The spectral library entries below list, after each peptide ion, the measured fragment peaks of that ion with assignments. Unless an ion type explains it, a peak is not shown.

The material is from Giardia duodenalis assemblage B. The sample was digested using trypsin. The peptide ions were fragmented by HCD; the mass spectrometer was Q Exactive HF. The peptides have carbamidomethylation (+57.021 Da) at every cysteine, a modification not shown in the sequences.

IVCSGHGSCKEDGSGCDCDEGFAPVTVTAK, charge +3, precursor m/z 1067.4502
276.064(0.067) internal CD
319.197(0.716) y3
373.191(0.141) b3
418.265(0.243) y4
498.294(0.091) internal PVTVT
519.312(0.298) y5
626.302(0.145) a6
654.299(0.232) b6
665.782(0.085) b12^2
711.325(0.152) b7
715.435(1.000) y7
786.471(0.560) y8
798.346(0.092) b8
903.837(0.369) b17^2
933.534(0.211) y9
958.388(0.085) b9
990.564(0.698) y10
996.731(0.179) y28^3
1041.372(0.323) b19^2
1061.453(0.387) prec-H2O^3
1061.769(0.444) prec-NH3^3
1086.480(0.106) b10
1105.879(0.199) b20^2
1119.613(0.348) y11
1134.386(0.114) b21^2
1207.922(0.196) b22^2
1234.644(0.149) y12
1234.931(0.163) b23-NH3^2
1243.462(0.489) b23^2
1274.009(0.304) y24^2
1330.539(0.260) b12
1341.498(0.131) b25^2
1394.643(0.283) y13
1414.559(0.188) y27^2
1486.091(0.089) y28-NH3^2
1494.593(0.101) y28^2
1509.677(0.191) y14
Certainty: almost certain, 99%

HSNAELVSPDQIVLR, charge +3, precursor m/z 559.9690
157.097(0.170) internal SP-CO
167.081(0.053) internal SP-H2O
175.119(0.354) y1
185.092(0.152) internal SP
187.107(0.124) internal VS
213.086(0.192) internal PD
225.098(0.125) b2
288.204(0.094) y2
339.137(0.073) b3
341.144(0.139) internal PDQ
387.271(0.240) y3
410.177(0.184) b4
420.751(0.344) y7^2
500.356(0.223) y4
521.210(0.113) b5-H2O
539.222(0.678) b5
624.309(0.113) a6
628.414(0.458) y5
634.297(0.153) b6-H2O
652.305(1.000) b6
723.378(0.101) a7
726.409(0.072) y6-NH3
743.442(0.359) y6
751.372(0.220) b7
840.496(0.857) y7
927.525(0.726) y8
1026.587(0.083) y9
Certainty: almost certain, 99%

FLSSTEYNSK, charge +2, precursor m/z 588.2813
84.045(0.065) imm(E-H2O)
84.081(0.216) imm(K-NH3)
86.097(0.636) imm(L/I)
102.055(0.117) imm(E)
120.081(1.000) imm(F)
129.102(0.385) y1-H2O
130.086(0.178) y1-NH3
136.076(0.132) imm(Y)
147.113(0.272) y1
201.123(0.086) internal LS
233.165(0.677) a2
261.159(0.160) b2
348.188(0.101) b3
511.251(0.086) y4
579.284(0.100) prec-H2O^2
640.289(0.049) y5
741.338(0.060) y6
811.335(0.051) y7-NH3
828.372(0.074) b7
915.404(0.398) y8
1028.477(0.059) y9
Certainty: almost certain, 99%

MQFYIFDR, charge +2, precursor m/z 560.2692
84.045(0.046) imm(Q-NH3)
86.097(0.760) imm(L/I)
101.071(0.055) imm(Q)
104.053(1.000) imm(M)
112.087(0.035) imm(R-NH3)
120.081(0.206) imm(F)
136.076(0.208) imm(Y)
158.092(0.043) y1-NH3
175.119(0.552) y1
232.112(0.036) a2
243.079(0.195) b2-NH3
260.106(0.447) b2
283.143(0.042) internal FY-CO
290.146(0.037) y2
311.137(0.074) internal FY
407.174(0.064) b3
420.187(0.061) y3-NH3
424.224(0.032) internal FYI
437.215(0.168) y3
485.743(0.067) y7-H2O^2
550.299(0.179) y4
713.362(0.288) y5
860.430(0.636) y6
971.454(0.089) y7-NH3
988.486(0.051) y7
Certainty: almost certain, 99%